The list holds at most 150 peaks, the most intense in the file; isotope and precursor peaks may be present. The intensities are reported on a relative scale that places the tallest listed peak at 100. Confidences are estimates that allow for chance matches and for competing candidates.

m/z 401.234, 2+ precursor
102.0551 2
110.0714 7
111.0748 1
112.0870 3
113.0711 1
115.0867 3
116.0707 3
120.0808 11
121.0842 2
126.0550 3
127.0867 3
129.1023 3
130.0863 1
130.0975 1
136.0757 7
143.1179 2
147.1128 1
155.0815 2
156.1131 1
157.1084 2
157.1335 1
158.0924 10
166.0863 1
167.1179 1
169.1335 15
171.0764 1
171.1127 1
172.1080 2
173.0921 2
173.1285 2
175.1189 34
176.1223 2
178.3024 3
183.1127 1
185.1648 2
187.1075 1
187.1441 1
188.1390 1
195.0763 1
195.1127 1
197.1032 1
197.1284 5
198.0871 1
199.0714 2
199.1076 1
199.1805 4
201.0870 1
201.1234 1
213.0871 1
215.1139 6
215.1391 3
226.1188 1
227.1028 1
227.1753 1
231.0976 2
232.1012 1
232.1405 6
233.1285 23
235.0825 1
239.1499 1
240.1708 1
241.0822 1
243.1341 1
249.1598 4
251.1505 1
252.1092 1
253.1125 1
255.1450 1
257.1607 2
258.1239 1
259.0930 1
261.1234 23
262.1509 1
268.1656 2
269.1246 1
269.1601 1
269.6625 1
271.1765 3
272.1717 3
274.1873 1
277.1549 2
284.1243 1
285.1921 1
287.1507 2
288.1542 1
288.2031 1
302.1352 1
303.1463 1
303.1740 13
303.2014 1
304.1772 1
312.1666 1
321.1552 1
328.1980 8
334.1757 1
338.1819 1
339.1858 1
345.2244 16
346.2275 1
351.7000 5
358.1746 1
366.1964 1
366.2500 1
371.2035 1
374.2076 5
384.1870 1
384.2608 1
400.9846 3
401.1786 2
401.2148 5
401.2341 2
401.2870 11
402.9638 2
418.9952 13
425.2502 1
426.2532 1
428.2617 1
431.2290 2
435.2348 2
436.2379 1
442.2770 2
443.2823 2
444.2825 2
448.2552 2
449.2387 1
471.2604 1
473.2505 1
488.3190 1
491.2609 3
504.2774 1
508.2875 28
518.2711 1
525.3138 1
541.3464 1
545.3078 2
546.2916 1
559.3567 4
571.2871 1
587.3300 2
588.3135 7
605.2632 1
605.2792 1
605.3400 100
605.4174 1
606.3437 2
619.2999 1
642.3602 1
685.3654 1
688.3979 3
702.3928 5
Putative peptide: VPPYLGR - 0.99
Monoisotopic mass: 800.4545 Da
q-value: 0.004
Neutral mass: 800.453 Da
Assigned peaks:
  175.1189 y1
  232.1405 y2
  345.2244 y3
  508.2875 y4
  605.3400 y5
  303.1740 y5^2
  702.3928 y6
  351.7000 y6^2
  197.1284 b2
  157.1084 y1-H2O
  158.0924 y1-NH3
  215.1139 y2-NH3
  328.1980 y3-NH3
  491.2609 y4-NH3
  588.3135 y5-NH3
  685.3654 y6-NH3
  169.1335 a2
  401.2341 prec^2
  143.1179 int LG-CO
  167.1179 int PP-CO
  171.1127 int LG
  195.1127 int PP
  233.1285 int PY-CO
  249.1598 int YL-CO
  261.1234 int PY
  277.1549 int YL
  334.1757 int YLG
  358.1746 int PPY
  374.2076 int PYL
  431.2290 int PYLG
  471.2604 int PPYL
  112.0870 imm. R-NH3
  136.0757 imm. Y
  176.1223 y1+i
  346.2275 y3+i
  606.3437 y5+i

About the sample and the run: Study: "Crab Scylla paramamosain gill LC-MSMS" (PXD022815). Material from Scylla paramamosain was analysed. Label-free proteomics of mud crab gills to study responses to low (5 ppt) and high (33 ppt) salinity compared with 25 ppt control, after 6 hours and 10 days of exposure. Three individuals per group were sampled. The peptides result from digestion with trypsin. Setup: Orbitrap Fusion Lumos, HCD.